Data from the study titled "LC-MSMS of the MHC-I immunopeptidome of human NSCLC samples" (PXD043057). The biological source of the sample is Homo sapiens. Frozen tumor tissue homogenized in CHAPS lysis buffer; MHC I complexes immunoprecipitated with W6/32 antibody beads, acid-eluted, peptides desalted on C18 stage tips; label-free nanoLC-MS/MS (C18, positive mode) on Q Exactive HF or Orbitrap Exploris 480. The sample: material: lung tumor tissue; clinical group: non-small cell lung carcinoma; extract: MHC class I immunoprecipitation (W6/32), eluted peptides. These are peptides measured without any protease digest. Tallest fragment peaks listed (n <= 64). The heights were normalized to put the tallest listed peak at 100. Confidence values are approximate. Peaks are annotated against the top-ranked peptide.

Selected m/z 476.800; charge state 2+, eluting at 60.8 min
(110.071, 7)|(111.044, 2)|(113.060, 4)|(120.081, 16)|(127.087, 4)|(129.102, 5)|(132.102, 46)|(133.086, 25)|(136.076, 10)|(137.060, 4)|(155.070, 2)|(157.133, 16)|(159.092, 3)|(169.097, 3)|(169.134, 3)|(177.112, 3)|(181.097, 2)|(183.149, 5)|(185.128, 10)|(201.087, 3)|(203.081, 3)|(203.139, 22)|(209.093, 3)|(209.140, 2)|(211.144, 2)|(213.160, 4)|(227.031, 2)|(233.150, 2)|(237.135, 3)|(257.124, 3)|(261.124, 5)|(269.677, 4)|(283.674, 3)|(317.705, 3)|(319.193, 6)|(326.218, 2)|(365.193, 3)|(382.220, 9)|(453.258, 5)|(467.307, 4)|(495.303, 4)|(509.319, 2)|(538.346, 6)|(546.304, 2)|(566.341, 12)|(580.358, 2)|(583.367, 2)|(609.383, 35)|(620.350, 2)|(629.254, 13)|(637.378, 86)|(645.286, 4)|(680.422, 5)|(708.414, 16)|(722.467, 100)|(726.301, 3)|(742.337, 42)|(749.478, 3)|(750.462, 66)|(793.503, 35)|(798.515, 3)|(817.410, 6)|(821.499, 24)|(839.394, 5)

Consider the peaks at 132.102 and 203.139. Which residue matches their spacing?
A difference of 71.037 is observed; it matches alanine (A), residue mass 71.037.

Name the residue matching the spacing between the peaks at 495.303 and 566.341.
The gap comes to 71.038. The residue that fits is alanine (A), residue mass 71.037.

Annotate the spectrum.
132.10 (y1) | 203.14 (y2) | 798.52 (y8) | 382.22 (b4) | 495.30 (b5) | 566.34 (b6) | 283.67 (b6^2+) | 637.38 (b7) | 319.19 (b7^2+) | 750.46 (b8) | 821.50 (b9) | 185.13 (y2-H2O) | 365.19 (b4-NH3) | 620.35 (b7-NH3) | 127.09 (a2) | 467.31 (a5) | 538.35 (a6) | 609.38 (a7) | 722.47 (a8) | 793.50 (a9) | 509.32 (internal PARLA) | 580.36 (internal PARLAA)

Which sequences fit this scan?
GPARLAALAL
Estimated probability: 0.99

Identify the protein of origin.
E3 ubiquitin-protein ligase RNF130 (RNF130, Q86XS8), residues 8 to 17.

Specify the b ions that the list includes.
b4, b5, b6, b7, b8 and b9.